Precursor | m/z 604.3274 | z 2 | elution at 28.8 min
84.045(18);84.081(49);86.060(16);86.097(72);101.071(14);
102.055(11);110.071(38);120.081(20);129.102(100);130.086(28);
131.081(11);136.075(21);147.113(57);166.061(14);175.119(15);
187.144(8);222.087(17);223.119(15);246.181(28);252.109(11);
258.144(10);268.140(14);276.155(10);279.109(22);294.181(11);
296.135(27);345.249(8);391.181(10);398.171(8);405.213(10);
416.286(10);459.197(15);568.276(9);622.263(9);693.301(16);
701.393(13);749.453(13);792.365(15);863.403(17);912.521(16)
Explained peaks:
* 147.113 = y1+
* 246.181 = y2+
* 345.249 = y3+
* 416.286 = y4+
* 749.453 = y7+
* 912.521 = y8+
* 296.135 = b2+
* 459.197 = b3+
* 622.263 = b4+
* 693.301 = b5+
* 792.365 = b6+
* 863.403 = b7+
* 129.102 = y1-H2O+
* 130.086 = y1-NH3+
* 268.140 = a2+
* 398.171 = YYA internal
* 405.213 = YAVA internal
* 84.081 = immonium K-NH3
* 110.071 = immonium H
* 136.075 = immonium Y
Shortlist:
  TH[Carbamidomethyl]YYAVAVVK | 45%
  [Carbamidomethyl]-THYYAVAVVK | 30%
Precursor neutral mass: 1206.640 Da

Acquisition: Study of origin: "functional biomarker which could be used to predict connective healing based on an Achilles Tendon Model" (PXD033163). Source species: Homo sapiens. Sample details: material: Achilles tendon biopsy; clinical group: acute Achilles tendon rupture; method: C18 nanoLC, Q Exactive HF, data-dependent HCD. Proteins were digested with trypsin. Precursors were fragmented using HCD.